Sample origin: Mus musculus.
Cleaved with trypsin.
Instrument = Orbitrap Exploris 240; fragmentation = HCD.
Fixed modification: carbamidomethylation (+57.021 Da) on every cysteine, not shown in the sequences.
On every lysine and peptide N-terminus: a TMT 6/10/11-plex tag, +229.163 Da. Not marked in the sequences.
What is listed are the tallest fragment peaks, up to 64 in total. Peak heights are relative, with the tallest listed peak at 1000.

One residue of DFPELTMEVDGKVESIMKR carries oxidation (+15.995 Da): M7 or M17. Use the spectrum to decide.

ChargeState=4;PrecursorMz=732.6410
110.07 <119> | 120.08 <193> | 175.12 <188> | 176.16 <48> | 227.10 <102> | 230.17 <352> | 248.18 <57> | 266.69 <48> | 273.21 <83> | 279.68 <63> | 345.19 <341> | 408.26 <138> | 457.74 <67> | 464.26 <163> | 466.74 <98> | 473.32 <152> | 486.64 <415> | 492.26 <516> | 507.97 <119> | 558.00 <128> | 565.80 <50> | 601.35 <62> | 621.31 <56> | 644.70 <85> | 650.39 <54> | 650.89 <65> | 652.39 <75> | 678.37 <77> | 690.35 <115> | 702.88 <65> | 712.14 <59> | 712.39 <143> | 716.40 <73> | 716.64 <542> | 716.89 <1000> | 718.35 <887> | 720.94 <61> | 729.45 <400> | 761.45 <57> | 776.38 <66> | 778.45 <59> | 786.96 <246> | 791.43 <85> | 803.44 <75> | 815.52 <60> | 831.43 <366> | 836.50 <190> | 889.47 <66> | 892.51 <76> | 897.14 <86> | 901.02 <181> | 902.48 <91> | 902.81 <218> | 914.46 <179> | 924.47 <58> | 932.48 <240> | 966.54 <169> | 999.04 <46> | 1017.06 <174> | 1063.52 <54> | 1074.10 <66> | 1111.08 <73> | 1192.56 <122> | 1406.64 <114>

The signal assigned to y9(3+) at 507.97, b8 at 1192.56 and b10 at 1406.64 is compatible with M17 and not with M7. The answer is M17, corresponding to DFPELTMEVDGKVESIM[+15.9949]KR.

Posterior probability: 99%
Ion assignments: y1 at 175.12, y2(2+) at 266.69, y9(2+) at 761.45, y9(3+) at 507.97, b1 at 345.19, b2 at 492.26, b4 at 718.35, b5 at 831.43, b6 at 932.48, b7 at 1063.52, b8 at 1192.56, b10 at 1406.64, y5-CH4SO at 815.52, y9-CH4SO(2+) at 729.45, b6-H2O at 914.46, a2 at 464.26, a4 at 690.35, a5 at 803.44, prec-CH4SO(4+) at 716.64, imm(F) at 120.08, cleaved tag at 230.17, prec-CH4SO(4+)+i at 716.89